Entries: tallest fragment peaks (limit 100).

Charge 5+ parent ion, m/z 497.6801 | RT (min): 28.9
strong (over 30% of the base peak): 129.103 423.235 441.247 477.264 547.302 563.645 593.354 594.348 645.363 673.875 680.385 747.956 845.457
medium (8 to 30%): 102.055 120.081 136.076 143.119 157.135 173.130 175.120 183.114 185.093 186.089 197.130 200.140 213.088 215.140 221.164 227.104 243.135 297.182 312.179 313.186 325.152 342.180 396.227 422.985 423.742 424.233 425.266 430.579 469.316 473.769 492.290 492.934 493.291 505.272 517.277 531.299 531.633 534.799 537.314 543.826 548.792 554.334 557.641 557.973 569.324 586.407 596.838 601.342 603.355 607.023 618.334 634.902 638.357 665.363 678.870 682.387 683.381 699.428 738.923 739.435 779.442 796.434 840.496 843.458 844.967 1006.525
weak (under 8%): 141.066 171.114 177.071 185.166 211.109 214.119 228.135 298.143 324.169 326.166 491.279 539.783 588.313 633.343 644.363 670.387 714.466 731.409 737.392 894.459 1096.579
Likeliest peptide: QVNVLELPDLKTKYYSPAIHR [99%]
PTMs: none | Formula: C114H182N30O32 | Monoisotopic mass: 2483.3536 Da | Mass error: +4.2 ppm | Share of listed intensity explained: 42% | Cleavages seen: 17 of 20 | Precursor neutral mass: 2483.364 Da
Ions assigned: 563.65 = y14^3 | 593.35 = y5 | 423.24 = b4-H2O | 441.25 = b4 | 680.39 = y6 | 673.88 = y11-NH3^2 | 297.18 = y5^2 | 844.97 = y14^2 | 683.38 = b6 | 796.43 = y13^2 | 325.15 = b3-NH3 | 136.08 = imm(Y) | 102.06 = imm(E) | 682.39 = y11^2 | 843.46 = y7 | 738.92 = y12^2 | 601.34 = y15^3 | 312.18 = y2 | 342.18 = b3 | 175.12 = y1 | 665.36 = b6-H2O | 554.33 = b5 | 1006.53 = y8 | 531.63 = y13^3 13C | 537.31 = b5-NH3 | 425.27 = y3 | 200.14 = a2 | 618.33 = y10^2 | 779.44 = b7-NH3 | 531.30 = y13^3 | 644.36 = y16^3 | 211.11 = b2-NH3 | 731.41 = b13-NH3^2 | 324.17 = b3-H2O | 228.14 = b2

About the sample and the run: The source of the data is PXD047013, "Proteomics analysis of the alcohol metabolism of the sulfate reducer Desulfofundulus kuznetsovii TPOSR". Taxonomy: Desulfofundulus sp. TPOSR. The protein sample was treated with trypsin for digestion. Fragment spectra were generated by HCD and measured on Orbitrap Exploris 480.